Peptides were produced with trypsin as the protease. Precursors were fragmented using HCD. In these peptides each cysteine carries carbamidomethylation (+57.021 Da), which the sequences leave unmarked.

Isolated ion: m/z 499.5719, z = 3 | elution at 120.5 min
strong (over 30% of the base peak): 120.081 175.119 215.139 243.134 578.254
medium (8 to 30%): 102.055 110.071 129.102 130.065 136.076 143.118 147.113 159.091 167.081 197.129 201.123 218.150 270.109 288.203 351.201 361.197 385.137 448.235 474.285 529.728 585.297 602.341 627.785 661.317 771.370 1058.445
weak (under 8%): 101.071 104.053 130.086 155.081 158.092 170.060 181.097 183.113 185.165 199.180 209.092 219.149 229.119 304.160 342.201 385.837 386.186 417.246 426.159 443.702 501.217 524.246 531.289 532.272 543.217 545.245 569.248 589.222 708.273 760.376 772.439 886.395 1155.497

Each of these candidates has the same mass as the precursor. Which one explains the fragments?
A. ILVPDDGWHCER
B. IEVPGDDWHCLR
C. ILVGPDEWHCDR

B (IEVPGDDWHCLR). Matching the b and y ions to the spectrum gives 2 for A, 16 for B and 1 for C.

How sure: firm
Peak labels: 102.06 -> imm. E | 110.07 -> imm. H | 155.08 -> PG internal | 158.09 -> y1-17 | 159.09 -> imm. W | 175.12 -> y1 | 197.13 -> VP internal | 201.12 -> EV-28 internal | 215.14 -> a2 | 229.12 -> EV internal | 243.13 -> b2 | 270.11 -> PGD internal | 288.20 -> y2 | 342.20 -> b3 | 385.14 -> PGDD internal | 385.84 -> y9^3+ | 386.19 -> y5^2+ | 443.70 -> y6^2+ | 448.24 -> y3 | 501.22 -> y7^2+ | 529.73 -> y8^2+ | 569.25 -> y9-18^2+ | 578.25 -> y9^2+ | 585.30 -> y4 | 627.79 -> y10^2+ | 708.27 -> PGDDWH internal | 771.37 -> y5 | 886.40 -> y6 | 1058.45 -> y8 | 1155.50 -> y9